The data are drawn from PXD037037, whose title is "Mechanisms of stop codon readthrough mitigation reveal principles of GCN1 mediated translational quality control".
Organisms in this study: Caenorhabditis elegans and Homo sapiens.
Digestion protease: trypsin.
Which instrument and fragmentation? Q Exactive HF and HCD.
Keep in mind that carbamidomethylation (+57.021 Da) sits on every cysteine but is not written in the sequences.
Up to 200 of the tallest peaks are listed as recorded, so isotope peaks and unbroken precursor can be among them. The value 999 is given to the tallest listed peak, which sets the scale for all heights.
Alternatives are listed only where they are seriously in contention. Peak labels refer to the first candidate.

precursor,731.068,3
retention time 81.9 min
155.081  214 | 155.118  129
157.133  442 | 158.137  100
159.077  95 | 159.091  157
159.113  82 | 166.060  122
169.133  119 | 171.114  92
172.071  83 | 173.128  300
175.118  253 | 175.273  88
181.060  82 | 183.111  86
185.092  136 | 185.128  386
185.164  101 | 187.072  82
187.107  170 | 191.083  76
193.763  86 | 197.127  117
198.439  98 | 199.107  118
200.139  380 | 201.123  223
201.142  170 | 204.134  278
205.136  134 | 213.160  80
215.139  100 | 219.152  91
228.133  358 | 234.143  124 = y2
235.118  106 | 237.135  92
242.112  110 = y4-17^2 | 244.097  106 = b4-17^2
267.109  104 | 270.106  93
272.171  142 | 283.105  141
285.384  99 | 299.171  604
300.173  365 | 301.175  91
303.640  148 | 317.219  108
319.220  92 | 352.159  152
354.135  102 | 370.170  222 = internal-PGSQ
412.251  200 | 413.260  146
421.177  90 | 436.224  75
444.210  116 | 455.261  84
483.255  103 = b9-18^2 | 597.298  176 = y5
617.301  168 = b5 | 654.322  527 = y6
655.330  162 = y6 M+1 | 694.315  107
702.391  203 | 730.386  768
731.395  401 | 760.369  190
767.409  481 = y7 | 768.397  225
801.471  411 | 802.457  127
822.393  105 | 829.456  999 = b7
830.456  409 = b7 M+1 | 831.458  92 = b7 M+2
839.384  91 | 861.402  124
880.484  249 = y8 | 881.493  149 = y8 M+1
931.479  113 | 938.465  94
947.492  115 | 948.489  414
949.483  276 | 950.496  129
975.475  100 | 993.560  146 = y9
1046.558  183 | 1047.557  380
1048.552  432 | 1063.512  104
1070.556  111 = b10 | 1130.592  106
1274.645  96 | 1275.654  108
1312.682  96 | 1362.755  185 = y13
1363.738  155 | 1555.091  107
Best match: MRSELLVPGSQLILGPHESK
Assignment confidence: very likely
Molecular formula: C96H163N27O29S; Matched intensity: 24%; Bonds covered: 9 of 19; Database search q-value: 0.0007; Taxon: Homo sapiens; Neutral mass: 2190.182 Da; Order not shown by the fragments: M1-L5, L6-V7, P8-S10, P16-E18, S19-K20